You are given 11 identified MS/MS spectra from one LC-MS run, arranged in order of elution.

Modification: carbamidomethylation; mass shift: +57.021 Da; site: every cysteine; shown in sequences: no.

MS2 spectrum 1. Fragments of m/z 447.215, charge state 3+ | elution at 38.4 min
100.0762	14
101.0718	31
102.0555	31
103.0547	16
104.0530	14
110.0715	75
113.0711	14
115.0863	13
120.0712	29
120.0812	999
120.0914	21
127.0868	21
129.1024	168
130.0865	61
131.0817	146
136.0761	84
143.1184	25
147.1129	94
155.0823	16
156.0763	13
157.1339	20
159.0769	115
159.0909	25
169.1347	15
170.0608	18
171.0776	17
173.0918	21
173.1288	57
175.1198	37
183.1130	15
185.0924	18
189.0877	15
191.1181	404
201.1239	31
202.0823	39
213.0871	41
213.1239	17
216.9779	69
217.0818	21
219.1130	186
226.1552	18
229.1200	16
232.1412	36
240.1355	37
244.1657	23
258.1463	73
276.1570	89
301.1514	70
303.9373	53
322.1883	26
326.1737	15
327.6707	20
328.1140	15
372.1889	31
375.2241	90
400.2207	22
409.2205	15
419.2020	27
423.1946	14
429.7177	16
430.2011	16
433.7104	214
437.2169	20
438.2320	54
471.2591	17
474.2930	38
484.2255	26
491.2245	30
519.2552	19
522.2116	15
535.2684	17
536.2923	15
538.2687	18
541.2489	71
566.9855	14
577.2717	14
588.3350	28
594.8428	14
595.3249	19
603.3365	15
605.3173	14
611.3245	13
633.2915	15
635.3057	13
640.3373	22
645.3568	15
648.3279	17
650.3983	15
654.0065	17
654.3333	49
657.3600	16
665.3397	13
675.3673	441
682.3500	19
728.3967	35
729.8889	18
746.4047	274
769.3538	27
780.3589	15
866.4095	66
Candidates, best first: {"SAVTDPDLGHDGR": "99%"}
Theoretical neutral mass: 1338.6164 Da
Share of listed intensity explained: 18%
Backbone bonds with an ion: 10 of 12
Order not fixed by the main ion series: S1-A2, H10-D11
Ions assigned: [(433.7104, "y8++"), (131.0817, "a2"), (159.0769, "b2"), (110.0715, "imm. H"), (258.1463, "b3"), (541.2489, "y5"), (866.4095, "y8"), (654.3333, "y6"), (175.1198, "y1"), (240.1355, "b3-H2O"), (232.1412, "y2"), (491.2245, "y9++"), (769.3538, "y7"), (484.2255, "y4"), (327.6707, "y6++")]

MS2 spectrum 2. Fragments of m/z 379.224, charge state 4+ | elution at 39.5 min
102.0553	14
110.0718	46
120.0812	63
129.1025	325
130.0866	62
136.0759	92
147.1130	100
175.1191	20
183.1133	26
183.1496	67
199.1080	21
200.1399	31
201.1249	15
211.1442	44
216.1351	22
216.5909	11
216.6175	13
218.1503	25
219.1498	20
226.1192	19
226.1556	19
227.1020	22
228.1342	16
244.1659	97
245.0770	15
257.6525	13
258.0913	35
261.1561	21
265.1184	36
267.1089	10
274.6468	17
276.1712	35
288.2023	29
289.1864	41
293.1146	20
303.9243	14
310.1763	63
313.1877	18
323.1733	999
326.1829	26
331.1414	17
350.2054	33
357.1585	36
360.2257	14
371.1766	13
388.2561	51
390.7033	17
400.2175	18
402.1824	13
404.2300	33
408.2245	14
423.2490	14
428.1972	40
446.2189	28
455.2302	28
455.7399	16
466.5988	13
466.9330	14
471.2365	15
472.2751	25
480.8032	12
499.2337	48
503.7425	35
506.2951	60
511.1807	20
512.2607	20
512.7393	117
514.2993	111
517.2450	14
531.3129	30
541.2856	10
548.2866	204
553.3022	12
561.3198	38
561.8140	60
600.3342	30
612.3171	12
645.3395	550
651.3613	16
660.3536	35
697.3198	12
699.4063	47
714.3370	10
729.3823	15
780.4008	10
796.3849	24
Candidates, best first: {"VFKQPSKPEIVNK": "90%"}
Theoretical neutral mass: 1512.8664 Da
Share of listed intensity explained: 20%
Backbone bonds with an ion: 7 of 12
Order not fixed by the main ion series: K3-Q4, P5-K7, P8-I10
Ions assigned: [(129.1025, "y1-H2O"), (147.1130, "y1"), (120.0812, "imm. F"), (130.0866, "y1-NH3"), (506.2951, "y9++"), (561.8140, "y10-NH3++"), (699.4063, "y6"), (561.3198, "y10-H2O++"), (350.2054, "y6++"), (472.2751, "y12+++"), (261.1561, "y2"), (219.1498, "a2"), (102.0553, "imm. E"), (423.2490, "y11+++"), (360.2257, "y3")]
Further peaks fit a co-eluting peptide: LPCVAAK (2+, m/z 379.72): b2 211.1442, y2 218.1503, y3 289.1864, b3 371.1766, y4 388.2561, y5 548.2866, b6 612.3171, y6 645.3395

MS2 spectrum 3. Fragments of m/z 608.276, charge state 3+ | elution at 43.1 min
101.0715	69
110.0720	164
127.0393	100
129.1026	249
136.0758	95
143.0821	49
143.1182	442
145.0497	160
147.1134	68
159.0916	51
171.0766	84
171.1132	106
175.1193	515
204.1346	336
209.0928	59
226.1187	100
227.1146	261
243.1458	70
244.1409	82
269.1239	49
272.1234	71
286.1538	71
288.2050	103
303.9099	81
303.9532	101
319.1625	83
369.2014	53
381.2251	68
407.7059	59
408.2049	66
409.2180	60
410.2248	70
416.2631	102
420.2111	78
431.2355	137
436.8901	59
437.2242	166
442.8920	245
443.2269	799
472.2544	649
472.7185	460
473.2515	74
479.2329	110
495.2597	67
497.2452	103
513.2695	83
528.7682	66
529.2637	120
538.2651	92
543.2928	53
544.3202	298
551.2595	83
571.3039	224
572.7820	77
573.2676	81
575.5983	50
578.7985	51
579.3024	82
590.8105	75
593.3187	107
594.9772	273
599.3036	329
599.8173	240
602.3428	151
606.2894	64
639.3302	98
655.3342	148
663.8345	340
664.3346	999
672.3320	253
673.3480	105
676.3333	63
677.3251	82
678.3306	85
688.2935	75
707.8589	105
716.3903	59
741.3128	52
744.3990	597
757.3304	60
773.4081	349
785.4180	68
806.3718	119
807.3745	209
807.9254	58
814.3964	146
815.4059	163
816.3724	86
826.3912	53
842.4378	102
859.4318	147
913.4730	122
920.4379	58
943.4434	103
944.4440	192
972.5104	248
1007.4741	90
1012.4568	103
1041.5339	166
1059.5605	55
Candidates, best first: {"NKSNEDQSM[+15.9949]GNWQIR": "90%"}
Theoretical neutral mass: 1821.8064 Da
Share of listed intensity explained: 12%
Backbone bonds with an ion: 11 of 14
Order not fixed by the main ion series: N1-K2, S3-E5
Ions assigned: [(175.1193, "y1"), (773.4081, "y6"), (602.3428, "y4"), (288.2050, "y2"), (416.2631, "y3"), (226.1187, "b2-NH3"), (1007.4741, "y8"), (573.2676, "b5"), (688.2935, "b6"), (243.1458, "b2"), (101.0715, "imm. Q"), (716.3903, "y5"), (920.4379, "y7"), (159.0916, "imm. W")]

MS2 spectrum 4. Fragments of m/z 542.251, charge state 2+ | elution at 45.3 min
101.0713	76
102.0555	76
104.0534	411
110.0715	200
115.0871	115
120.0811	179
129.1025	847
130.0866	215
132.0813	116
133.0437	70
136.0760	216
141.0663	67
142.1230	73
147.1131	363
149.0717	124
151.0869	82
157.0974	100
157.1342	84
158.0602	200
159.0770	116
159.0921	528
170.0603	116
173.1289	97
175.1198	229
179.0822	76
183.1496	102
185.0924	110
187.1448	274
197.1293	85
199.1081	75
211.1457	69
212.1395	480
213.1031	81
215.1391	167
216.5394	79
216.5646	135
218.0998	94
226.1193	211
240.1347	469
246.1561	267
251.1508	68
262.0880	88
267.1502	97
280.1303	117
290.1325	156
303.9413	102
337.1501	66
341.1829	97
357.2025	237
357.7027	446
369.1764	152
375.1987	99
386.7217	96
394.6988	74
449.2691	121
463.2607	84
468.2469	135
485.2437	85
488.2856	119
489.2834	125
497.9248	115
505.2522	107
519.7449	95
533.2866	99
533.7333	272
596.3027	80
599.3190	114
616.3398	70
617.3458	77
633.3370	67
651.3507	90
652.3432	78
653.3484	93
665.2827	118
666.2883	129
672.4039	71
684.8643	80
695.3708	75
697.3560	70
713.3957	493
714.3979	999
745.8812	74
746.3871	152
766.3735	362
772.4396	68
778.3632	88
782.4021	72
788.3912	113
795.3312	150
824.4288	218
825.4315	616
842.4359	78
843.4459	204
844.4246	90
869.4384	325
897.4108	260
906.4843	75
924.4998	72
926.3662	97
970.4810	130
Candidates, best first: {"WMDKNFDK": "99%"}
Theoretical neutral mass: 1082.4855 Da
Share of listed intensity explained: 22%
Backbone bonds with an ion: 4 of 7
Order not fixed by the main ion series: K4-D7
Ions assigned: [(129.1025, "y1-H2O"), (159.0921, "imm. W"), (104.0534, "imm. M"), (147.1131, "y1"), (766.3735, "y6"), (533.7333, "p-NH3++"), (897.4108, "y7"), (130.0866, "y1-NH3"), (120.0811, "imm. F"), (290.1325, "a2"), (651.3507, "y5"), (633.3370, "y5-H2O")]
Further peaks fit a co-eluting peptide: LTSSVQSFSK (2+, m/z 542.29): b2 215.1391, y4 468.2469, y5 596.3027, y6 695.3708, y7 782.4021, y8 869.4384, y9 970.4810

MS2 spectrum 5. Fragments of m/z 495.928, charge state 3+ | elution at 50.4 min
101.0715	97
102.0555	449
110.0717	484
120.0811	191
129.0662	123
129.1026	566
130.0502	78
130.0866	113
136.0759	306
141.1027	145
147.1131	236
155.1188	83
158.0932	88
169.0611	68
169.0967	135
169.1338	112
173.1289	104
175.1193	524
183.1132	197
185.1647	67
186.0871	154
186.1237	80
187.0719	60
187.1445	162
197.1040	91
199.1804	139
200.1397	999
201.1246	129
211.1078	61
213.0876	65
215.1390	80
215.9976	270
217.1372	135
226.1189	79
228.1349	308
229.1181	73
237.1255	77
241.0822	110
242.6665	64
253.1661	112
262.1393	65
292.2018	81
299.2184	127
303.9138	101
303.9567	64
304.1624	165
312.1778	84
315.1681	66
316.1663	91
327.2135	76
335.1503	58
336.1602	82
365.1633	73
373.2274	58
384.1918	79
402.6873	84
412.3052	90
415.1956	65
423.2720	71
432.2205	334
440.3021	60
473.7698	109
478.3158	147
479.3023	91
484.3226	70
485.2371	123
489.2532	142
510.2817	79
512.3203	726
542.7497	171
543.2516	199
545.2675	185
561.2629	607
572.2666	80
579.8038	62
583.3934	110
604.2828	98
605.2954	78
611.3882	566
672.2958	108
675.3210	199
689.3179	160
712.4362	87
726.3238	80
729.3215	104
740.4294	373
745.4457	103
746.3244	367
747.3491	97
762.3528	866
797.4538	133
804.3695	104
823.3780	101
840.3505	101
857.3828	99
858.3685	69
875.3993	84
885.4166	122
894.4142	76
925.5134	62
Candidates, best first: {"LRLEVEGQEQER": "99%"}
Theoretical neutral mass: 1484.7583 Da
Share of listed intensity explained: 33%
Backbone bonds with an ion: 8 of 11
Order not fixed by the main ion series: L1-E4
Ions assigned: [(512.3203, "b4"), (561.2629, "y4"), (611.3882, "b5"), (175.1193, "y1"), (102.0555, "imm. E"), (740.4294, "b6"), (432.2205, "y3"), (543.2516, "y4-H2O"), (304.1624, "y2"), (689.3179, "y5"), (797.4538, "b7"), (253.1661, "b2-NH3"), (583.3934, "a5"), (672.2958, "y5-NH3"), (729.3215, "y6-NH3"), (857.3828, "y7-H2O"), (101.0715, "imm. Q"), (158.0932, "y1-NH3"), (712.4362, "a6"), (336.1602, "y5-H2O++"), (365.1633, "y6-NH3++"), (484.3226, "a4"), (858.3685, "y7-NH3"), (415.1956, "y3-NH3"), (925.5134, "b8")]

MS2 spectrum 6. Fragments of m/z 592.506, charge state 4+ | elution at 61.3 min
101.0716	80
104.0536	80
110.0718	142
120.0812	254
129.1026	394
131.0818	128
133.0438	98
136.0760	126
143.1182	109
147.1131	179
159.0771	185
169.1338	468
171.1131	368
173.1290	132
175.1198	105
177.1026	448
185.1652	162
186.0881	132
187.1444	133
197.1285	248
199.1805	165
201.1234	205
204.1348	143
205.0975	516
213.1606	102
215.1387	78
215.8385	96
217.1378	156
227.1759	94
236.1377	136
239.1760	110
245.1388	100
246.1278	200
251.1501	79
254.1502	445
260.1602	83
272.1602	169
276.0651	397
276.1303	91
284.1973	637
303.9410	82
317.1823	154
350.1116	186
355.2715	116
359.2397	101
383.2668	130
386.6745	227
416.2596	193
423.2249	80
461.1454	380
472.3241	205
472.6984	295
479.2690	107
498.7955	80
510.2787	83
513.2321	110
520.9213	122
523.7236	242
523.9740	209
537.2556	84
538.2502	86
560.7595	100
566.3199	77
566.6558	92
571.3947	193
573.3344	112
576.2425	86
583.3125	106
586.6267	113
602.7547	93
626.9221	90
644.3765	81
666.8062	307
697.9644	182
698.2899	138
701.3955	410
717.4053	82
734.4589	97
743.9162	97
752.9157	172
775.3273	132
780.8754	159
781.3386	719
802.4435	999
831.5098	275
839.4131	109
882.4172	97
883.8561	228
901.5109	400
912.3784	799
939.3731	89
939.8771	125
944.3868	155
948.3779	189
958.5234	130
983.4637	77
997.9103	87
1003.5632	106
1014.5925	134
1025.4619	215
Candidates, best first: {"GFAPVEGCGCPDHTFMDEKGR": "99%"}
Theoretical neutral mass: 2365.9878 Da
Share of listed intensity explained: 21%
Backbone bonds with an ion: 12 of 20
Order not fixed by the main ion series: G1-F2, G7-C8, G9-C10, P11-D12, F15-D17, E18-G20
Ions assigned: [(205.0975, "b2"), (177.1026, "a2"), (666.8062, "y11++"), (120.0812, "imm. F"), (523.7236, "y18++++"), (883.8561, "y15++"), (523.9740, "y18++++ 13C"), (948.3779, "y16++"), (697.9644, "y18+++"), (110.0718, "imm. H"), (236.1377, "y4-H2O++"), (775.3273, "y13++"), (939.8771, "b17++"), (175.1198, "y1"), (560.7595, "y9++"), (245.1388, "y4++"), (133.0438, "imm. C(cam)"), (882.4172, "y7"), (276.1303, "b3"), (939.3731, "y16-H2O++"), (997.9103, "y17++"), (104.0536, "imm. M"), (983.4637, "y8")]
Further peaks fit a co-eluting peptide: VALVTGAAQGIGK (2+, m/z 592.86): y1 147.1131, b2 171.1131, y2 204.1348, b3 284.1973, b4 383.2668, y6 573.3344, y7 644.3765, y8 701.3955, y9 802.4435, y10 901.5109, y11 1014.5925

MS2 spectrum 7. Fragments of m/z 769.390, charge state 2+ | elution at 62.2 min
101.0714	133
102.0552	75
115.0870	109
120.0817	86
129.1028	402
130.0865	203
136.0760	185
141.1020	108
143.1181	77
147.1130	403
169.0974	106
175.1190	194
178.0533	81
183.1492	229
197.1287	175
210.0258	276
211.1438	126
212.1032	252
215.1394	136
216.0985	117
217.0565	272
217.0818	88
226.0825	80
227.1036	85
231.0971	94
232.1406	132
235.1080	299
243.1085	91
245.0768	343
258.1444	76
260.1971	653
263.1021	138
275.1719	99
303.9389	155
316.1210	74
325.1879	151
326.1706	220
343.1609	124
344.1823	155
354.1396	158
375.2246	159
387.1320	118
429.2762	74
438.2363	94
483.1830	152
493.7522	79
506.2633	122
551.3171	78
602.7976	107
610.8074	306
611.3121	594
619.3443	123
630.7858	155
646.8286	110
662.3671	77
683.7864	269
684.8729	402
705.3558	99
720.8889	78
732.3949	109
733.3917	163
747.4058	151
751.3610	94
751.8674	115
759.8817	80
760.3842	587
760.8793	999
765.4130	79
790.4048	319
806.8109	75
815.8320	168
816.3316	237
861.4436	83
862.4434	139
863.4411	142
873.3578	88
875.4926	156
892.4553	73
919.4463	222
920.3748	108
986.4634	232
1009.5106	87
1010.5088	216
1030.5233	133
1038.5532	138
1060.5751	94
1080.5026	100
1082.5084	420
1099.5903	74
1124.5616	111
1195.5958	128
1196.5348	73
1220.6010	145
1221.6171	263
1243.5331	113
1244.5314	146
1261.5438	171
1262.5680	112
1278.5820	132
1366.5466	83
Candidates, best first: {"QNQEYKQLMDIK": "99%"}
Theoretical neutral mass: 1536.7606 Da
Share of listed intensity explained: 32%
Backbone bonds with an ion: 10 of 11
Order not fixed by the main ion series: Q3-E4
Ions assigned: [(760.8793, "p-NH3++"), (260.1971, "y2"), (760.3842, "p-H2O++"), (147.1130, "y1"), (129.1028, "y1-H2O"), (130.0865, "y1-NH3"), (136.0760, "imm. Y"), (1261.5438, "b10-NH3"), (375.2246, "y3"), (354.1396, "b3-NH3"), (875.4926, "y7"), (630.7858, "b10-H2O++"), (483.1830, "b4-NH3"), (747.4058, "y6"), (1038.5532, "y8"), (101.0714, "a1"), (1278.5820, "b10"), (619.3443, "y5"), (506.2633, "y4"), (705.3558, "y11++"), (243.1085, "b2"), (226.0825, "b2-NH3"), (102.0552, "imm. E")]

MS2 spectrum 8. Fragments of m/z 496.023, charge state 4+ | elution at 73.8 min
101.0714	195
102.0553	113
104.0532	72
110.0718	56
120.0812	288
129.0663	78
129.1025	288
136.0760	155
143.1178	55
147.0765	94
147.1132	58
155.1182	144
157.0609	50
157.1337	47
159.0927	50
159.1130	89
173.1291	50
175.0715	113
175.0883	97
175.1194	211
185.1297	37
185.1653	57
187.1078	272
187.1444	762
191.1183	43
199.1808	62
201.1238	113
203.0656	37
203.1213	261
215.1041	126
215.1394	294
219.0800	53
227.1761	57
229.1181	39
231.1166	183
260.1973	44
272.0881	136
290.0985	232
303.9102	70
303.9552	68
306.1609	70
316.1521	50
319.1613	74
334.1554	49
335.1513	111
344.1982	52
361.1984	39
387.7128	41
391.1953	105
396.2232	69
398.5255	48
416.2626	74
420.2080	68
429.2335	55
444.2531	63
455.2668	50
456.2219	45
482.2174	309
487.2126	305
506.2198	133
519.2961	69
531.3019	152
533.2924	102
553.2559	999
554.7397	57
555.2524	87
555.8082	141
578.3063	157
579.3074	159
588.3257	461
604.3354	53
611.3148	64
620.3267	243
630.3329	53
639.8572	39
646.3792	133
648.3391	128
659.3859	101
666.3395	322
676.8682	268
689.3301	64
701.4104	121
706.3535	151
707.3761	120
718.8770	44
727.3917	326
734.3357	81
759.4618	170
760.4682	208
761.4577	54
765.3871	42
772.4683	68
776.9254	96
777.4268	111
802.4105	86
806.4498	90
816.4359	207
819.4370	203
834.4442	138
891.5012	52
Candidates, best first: {"TLVDVTLENSHIKDQIR": "99%"}
Theoretical neutral mass: 1980.0640 Da
Share of listed intensity explained: 26%
Backbone bonds with an ion: 12 of 16
Order not fixed by the main ion series: T1-L2, N9-S10, K13-D14, Q15-I16
Ions assigned: [(187.1444, "a2"), (727.3917, "y12++"), (215.1394, "b2"), (676.8682, "y11++"), (620.3267, "y10++"), (175.1194, "y1"), (101.0714, "imm. Q"), (555.8082, "y9++"), (834.4442, "y14++"), (102.0553, "imm. E"), (777.4268, "y13++ 13C"), (659.3859, "y5"), (776.9254, "y13++"), (416.2626, "y3"), (772.4683, "y6"), (611.3148, "y10-H2O++"), (110.0718, "imm. H"), (429.2335, "b4"), (316.1521, "internal DVT"), (455.2668, "y7++"), (718.8770, "y12-NH3++")]
Further peaks fit a co-eluting peptide: VMILITDGK (2+, m/z 495.29): y1 147.1132, b2 231.1166, y3 319.1613, b3 344.1982, y4 420.2080, y5 533.2924, y6 646.3792, y7 759.4618

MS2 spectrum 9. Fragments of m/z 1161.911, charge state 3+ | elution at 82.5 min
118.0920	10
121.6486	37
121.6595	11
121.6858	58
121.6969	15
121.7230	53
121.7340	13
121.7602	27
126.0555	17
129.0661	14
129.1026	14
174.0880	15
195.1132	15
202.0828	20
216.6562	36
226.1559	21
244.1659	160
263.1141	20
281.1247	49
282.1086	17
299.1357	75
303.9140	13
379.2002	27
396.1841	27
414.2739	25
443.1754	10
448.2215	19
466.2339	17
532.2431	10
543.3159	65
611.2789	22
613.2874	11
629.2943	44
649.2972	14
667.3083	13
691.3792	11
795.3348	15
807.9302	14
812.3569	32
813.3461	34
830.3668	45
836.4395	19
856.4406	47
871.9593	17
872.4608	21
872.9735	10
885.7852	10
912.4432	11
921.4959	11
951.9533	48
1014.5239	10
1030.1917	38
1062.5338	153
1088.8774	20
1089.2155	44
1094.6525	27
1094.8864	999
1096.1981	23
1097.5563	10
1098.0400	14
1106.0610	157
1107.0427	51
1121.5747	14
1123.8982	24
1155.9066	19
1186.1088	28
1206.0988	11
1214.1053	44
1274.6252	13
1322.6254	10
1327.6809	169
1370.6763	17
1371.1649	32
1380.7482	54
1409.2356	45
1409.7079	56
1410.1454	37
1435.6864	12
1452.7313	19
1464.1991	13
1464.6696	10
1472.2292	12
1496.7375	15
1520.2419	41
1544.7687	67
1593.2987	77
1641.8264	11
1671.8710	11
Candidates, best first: {"NSPPPSSYPSVENTGGAVAGPHPGGSLLPTDEGLPK": "90%"}
Theoretical neutral mass: 3482.6954 Da
Share of listed intensity explained: 67%
Backbone bonds with an ion: 18 of 35
Order not fixed by the main ion series: P5-S6, P9-V11, N13-A17, P21-H22, P23-L28, P29-D31, G33-L34, P35-K36
Ions assigned: [(1094.8864, "y34+++"), (1327.6809, "y28++"), (244.1659, "y2"), (1062.5338, "y33+++"), (1593.2987, "y33++"), (299.1357, "b3"), (1544.7687, "y32++"), (543.3159, "y5"), (1380.7482, "y14"), (281.1247, "b3-H2O"), (856.4406, "y8"), (830.3668, "b8"), (629.2943, "internal PPPSSY"), (813.3461, "b8-NH3"), (812.3569, "b8-H2O"), (1186.1088, "y25++"), (379.2002, "internal SPPP"), (396.1841, "b4"), (414.2739, "y4"), (1123.8982, "y35+++"), (226.1559, "y2-H2O"), (872.4608, "y18++ 13C"), (202.0828, "b2"), (836.4395, "y17++"), (1155.9066, "p-H2O+++"), (1452.7313, "y30++"), (282.1086, "b3-NH3"), (466.2339, "internal PPPSS"), (871.9593, "y18++"), (174.0880, "a2"), (129.1026, "y1-H2O"), (649.2972, "b7-H2O"), (807.9302, "y16++"), (1121.5747, "y24++"), (667.3083, "b7"), (613.2874, "internal PTDEGL"), (1671.8710, "y17"), (921.4959, "y19++"), (1641.8264, "y34++"), (443.1754, "internal PTDE"), (532.2431, "internal PPSSY")]

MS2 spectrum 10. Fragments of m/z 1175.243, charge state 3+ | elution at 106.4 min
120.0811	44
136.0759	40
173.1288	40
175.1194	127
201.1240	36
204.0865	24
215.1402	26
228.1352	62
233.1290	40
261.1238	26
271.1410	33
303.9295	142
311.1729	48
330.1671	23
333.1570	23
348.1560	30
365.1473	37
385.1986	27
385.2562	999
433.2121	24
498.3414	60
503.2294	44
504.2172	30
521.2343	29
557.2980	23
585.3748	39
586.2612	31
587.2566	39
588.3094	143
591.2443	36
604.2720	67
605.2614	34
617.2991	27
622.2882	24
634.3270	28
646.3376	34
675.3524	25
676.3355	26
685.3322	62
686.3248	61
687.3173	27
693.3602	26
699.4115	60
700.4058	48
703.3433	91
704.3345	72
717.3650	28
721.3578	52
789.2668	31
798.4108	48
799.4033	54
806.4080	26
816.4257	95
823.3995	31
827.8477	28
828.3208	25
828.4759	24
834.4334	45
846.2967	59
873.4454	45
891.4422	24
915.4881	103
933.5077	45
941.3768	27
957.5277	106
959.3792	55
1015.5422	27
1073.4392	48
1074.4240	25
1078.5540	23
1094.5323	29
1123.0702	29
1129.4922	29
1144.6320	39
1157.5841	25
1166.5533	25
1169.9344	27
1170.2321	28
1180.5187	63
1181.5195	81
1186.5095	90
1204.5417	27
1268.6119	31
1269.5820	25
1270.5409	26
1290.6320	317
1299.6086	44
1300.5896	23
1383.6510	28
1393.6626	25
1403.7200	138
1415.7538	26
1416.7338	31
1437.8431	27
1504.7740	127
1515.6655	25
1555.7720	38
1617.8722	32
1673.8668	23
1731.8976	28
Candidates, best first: {"TVSYNGVLGPECGTEDINLTLDPYSENSIPLR": "99%"}
Theoretical neutral mass: 3522.6824 Da
Share of listed intensity explained: 59%
Backbone bonds with an ion: 19 of 31
Order not fixed by the main ion series: T1-V2, S3-G6, E11-I17, S25-E26, P30-L31
Ions assigned: [(385.2562, "y3"), (1290.6320, "y11"), (588.3094, "y10++"), (1403.7200, "y12"), (175.1194, "y1"), (1504.7740, "y13"), (915.4881, "y8"), (816.4257, "b8-H2O"), (703.3433, "b7-H2O"), (704.3345, "b7-NH3"), (604.2720, "b6-H2O"), (228.1352, "internal IN"), (498.3414, "y4"), (699.4115, "y6"), (721.3578, "b7"), (834.4334, "b8"), (873.4454, "b9-H2O"), (136.0759, "imm. Y"), (173.1288, "a2"), (233.1290, "internal PY-CO"), (585.3748, "y5"), (365.1473, "internal SYN"), (591.2443, "internal PYSEN"), (201.1240, "b2"), (605.2614, "b6-NH3"), (271.1410, "internal NGV"), (1617.8722, "y14"), (1268.6119, "y22++"), (348.1560, "internal PYS"), (1731.8976, "y15"), (261.1238, "internal PY"), (693.3602, "y12-H2O++"), (215.1402, "internal LT"), (1393.6626, "y25-NH3++"), (1157.5841, "y10-H2O"), (433.2121, "b4-H2O"), (891.4422, "b9"), (622.2882, "b6"), (1078.5540, "y9"), (330.1671, "internal TLD")]

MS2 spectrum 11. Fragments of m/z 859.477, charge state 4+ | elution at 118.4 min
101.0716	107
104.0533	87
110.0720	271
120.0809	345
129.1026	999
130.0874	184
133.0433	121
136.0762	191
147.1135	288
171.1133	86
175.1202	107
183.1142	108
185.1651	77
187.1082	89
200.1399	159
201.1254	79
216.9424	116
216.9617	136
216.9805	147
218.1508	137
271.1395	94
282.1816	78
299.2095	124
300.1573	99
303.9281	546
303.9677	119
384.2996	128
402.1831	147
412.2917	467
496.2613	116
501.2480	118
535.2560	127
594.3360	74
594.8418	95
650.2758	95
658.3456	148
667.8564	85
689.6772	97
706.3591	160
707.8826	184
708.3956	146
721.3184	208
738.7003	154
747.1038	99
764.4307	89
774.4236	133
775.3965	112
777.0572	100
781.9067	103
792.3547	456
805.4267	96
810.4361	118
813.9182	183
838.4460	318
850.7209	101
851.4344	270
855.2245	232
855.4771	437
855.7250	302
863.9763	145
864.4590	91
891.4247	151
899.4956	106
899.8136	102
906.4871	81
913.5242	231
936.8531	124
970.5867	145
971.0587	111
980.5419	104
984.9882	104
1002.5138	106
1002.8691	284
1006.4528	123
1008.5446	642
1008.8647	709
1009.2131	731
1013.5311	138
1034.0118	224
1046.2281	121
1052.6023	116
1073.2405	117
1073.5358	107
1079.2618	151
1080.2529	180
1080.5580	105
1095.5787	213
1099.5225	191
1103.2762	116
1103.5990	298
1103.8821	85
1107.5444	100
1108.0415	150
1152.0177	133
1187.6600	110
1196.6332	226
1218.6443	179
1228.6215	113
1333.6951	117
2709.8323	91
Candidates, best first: {"KAVLPAVCFNRPFLIVIYHTSAQSILFMAK": "90%"}
Theoretical neutral mass: 3433.8771 Da
Share of listed intensity explained: 38%
Backbone bonds with an ion: 11 of 29
Order not fixed by the main ion series: K1-A2, P5-V16, I17-Y18, A22-L26, F27-M28
Ions assigned: [(129.1026, "y1-H2O"), (1008.5446, "y9"), (412.2917, "b4"), (855.4771, "b15-NH3++"), (120.0809, "imm. F"), (147.1135, "y1"), (110.0720, "imm. H"), (855.2245, "p-NH3++++"), (913.5242, "b16++"), (1196.6332, "y11"), (1095.5787, "y10"), (136.0762, "imm. Y"), (130.0874, "y1-NH3"), (200.1399, "b2"), (1079.2618, "y28+++"), (658.3456, "y12-H2O++"), (218.1508, "y2"), (384.2996, "a4"), (299.2095, "b3"), (1046.2281, "y27+++"), (133.0433, "imm. C(cam)"), (1333.6951, "y12"), (1073.2405, "b28+++"), (496.2613, "y4"), (183.1142, "b2-NH3"), (101.0716, "imm. Q"), (980.5419, "b26+++"), (747.1038, "b19+++"), (805.4267, "y14++"), (104.0533, "imm. M"), (201.1254, "y2-NH3"), (282.1816, "b3-NH3")]

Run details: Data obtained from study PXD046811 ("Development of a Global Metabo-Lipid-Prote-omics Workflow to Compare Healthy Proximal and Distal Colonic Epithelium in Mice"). Sample source (organism): Mus musculus. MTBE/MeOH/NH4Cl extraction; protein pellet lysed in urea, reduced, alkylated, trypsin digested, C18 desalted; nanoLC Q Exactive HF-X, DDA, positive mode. Conditions of this sample: genotype: wild type; health: healthy. Protease for the digest: trypsin. MS/MS on Q Exactive HF-X, fragmentation by HCD.